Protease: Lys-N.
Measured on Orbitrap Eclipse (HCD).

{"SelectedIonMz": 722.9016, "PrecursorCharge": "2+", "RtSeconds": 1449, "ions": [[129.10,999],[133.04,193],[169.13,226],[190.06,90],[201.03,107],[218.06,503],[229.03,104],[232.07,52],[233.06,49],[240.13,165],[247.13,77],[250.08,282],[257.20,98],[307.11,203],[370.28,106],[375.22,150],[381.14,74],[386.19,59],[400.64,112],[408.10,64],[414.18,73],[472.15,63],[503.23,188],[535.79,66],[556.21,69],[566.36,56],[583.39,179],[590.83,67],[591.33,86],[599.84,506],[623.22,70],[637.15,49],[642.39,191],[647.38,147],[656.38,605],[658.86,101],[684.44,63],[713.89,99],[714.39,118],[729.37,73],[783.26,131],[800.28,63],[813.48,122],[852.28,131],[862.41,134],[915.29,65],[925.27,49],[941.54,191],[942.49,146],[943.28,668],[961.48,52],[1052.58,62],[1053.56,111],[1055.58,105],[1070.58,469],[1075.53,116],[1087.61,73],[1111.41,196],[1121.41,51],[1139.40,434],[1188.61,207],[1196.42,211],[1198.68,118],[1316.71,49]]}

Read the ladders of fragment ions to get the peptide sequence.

For precursor m/z 722.9016 and charge 2+: neutral mass 1443.789 Da.

The y ladder begins at 19.018 (water plus a proton) and is read from the C-terminus:
y2 247.13: +228.11 = a gap that could be D + L/I, or E + V, or M + P
y3 375.22: +128.09 = K
y 862.41: +487.19 = a gap, left open
y 961.48: +99.07 = V
y 1075.53: +114.05 = N
y 1188.61: +113.08 = L/I
y 1316.71: +128.10 = K
Between the last y ion and the whole peptide (MH+): 128.09 = K

Starting from a proton (1.007), the b series reads from the N-terminus:
b2 257.20: +256.19 = tentatively K + K
b3 370.28: +113.08 = L/I
b5 583.39: +213.11 = a gap that could be G + R, or N + V
b6 684.44: +101.05 = T
b7 813.48: +129.04 = E
b8 941.54: +128.06 = Q
b9 1070.58: +129.04 = E
b10 1198.68: +128.10 = K
(MH+ - H2O) less the final b ion: 228.11 = a gap that could be D + L/I, or E + V, or M + P, or N + N

Reading, N- to C-terminus: KKLNVTEQEK[gap 228.11] (unresolved stretches are given as masses). I and L are not distinguished.

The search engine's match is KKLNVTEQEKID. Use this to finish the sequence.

ID weighs 228.111, for the gap of 228.11.
The peptide's calculated mass is 1443.793 Da.

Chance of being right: 99%
Matched peaks: 247.13 -> y2, 375.22 -> y3, 862.41 -> y7, 961.48 -> y8, 1075.53 -> y9, 1188.61 -> y10, 1316.71 -> y11, 658.86 -> y11^2, 257.20 -> b2, 370.28 -> b3, 583.39 -> b5, 684.44 -> b6, 813.48 -> b7, 941.54 -> b8, 1070.58 -> b9, 535.79 -> b9^2, 1198.68 -> b10, 599.84 -> b10^2, 656.38 -> b11^2, 566.36 -> b5-NH3, 1052.58 -> b9-H2O, 1053.56 -> b9-NH3, 590.83 -> b10-H2O^2, 591.33 -> b10-NH3^2, 647.38 -> b11-H2O^2, 713.89 -> prec-H2O^2, 714.39 -> prec-NH3^2
Probably co-isolated: KSC[Carbamidomethyl]C[Carbamidomethyl]SC[Carbamidomethyl]C[Carbamidomethyl]PVGC[Carbamidomethyl]A [z=2] - 250.08 -> y2, 307.11 -> y3, 503.23 -> y5, 623.22 -> b5, 783.26 -> b6, 943.28 -> b7, 1139.40 -> b9, 1196.42 -> b10